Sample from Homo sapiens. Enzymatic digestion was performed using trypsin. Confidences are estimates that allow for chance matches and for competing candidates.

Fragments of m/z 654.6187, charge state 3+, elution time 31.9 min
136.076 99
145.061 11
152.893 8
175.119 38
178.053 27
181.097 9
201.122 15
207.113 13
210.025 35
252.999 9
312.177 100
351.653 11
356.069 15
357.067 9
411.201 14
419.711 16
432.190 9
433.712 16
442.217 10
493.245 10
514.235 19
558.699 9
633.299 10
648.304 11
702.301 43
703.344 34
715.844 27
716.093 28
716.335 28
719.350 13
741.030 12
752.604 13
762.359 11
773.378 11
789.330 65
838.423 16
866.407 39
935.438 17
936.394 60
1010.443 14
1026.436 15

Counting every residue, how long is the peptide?
Peptide length = 16 residues.

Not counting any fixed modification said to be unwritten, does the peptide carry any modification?
Yes, this peptide carries carbamidomethylation on C8.

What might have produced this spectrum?
FGRDLNYC[+57.0215]FSGMSDHR (99%)

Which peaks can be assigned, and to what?
| m/z | ion |
|---|---|
| 312.177 | y2 |
| 136.076 | Imm-Y |
| 789.330 | y7 |
| 936.394 | y8 |
| 702.301 | y6 |
| 866.407 | b7 |
| 175.119 | y1 |
| 703.344 | b6 |
| 514.235 | y4 |
| 433.712 | b7++ |
| 838.423 | a7 |
| 1026.436 | b8 |
| 145.061 | internal SG |
| 351.653 | y6++ |

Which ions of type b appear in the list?
b6, b7 and b8.

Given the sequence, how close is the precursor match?
The mass error is +1.7 ppm, as the calculated m/z is 654.6176.

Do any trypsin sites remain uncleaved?
1 in total, after R3.

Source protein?
Heterogeneous nuclear ribonucleoprotein H (HNRNPH1, P31943), residues 260 to 275; it is shared, with other genes numbering 1.